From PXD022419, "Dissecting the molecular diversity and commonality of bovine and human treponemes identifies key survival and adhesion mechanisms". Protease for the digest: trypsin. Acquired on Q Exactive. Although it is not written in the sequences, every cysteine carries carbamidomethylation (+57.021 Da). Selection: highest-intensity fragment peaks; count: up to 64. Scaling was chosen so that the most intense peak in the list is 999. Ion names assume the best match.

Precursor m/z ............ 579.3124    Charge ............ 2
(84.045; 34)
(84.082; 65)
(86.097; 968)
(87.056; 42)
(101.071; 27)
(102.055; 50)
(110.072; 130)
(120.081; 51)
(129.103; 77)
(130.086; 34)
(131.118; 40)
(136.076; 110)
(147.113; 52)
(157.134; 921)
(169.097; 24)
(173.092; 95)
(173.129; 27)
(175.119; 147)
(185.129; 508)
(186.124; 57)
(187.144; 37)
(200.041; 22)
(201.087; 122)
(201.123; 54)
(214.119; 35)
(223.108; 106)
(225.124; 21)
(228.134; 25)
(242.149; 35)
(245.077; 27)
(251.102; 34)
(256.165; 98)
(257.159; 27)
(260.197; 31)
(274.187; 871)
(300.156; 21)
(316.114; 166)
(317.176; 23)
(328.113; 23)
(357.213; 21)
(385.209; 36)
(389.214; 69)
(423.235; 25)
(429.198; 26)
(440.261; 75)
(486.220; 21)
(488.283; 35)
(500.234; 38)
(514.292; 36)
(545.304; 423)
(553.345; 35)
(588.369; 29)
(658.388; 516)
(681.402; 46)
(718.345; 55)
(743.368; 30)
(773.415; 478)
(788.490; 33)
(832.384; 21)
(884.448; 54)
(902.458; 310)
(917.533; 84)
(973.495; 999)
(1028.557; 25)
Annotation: 175.119 is y1 | 274.187 is y2 | 389.214 is y3 | 488.283 is y4 | 545.304 is y5 | 658.388 is y6 | 773.415 is y7 | 902.458 is y8 | 973.495 is y9 | 185.129 is b2 | 256.165 is b3 | 385.209 is b4 | 500.234 is b5 | 257.159 is y2-NH3 | 157.134 is a2 | 357.213 is a4 | 173.092 is internal AE-CO | 201.087 is internal AE | 245.077 is internal ED | 316.114 is internal AED | 429.198 is internal IAED | 84.045 is immonium E-H2O | 86.097 is immonium L/I | 102.055 is immonium E
Best candidate: AIAEDLGVDVR
Match probability: 99%
Next best: none
PTMs: none
Calculated mass: 1156.6088 Da
Cleavages seen: 9 of 10
Protein match: ABC transporter, solute-binding protein (FUT82_03370, A0A0B7GUR3)
Precursor neutral mass: 1156.610 Da
Residues the ladder does not order: A1-I2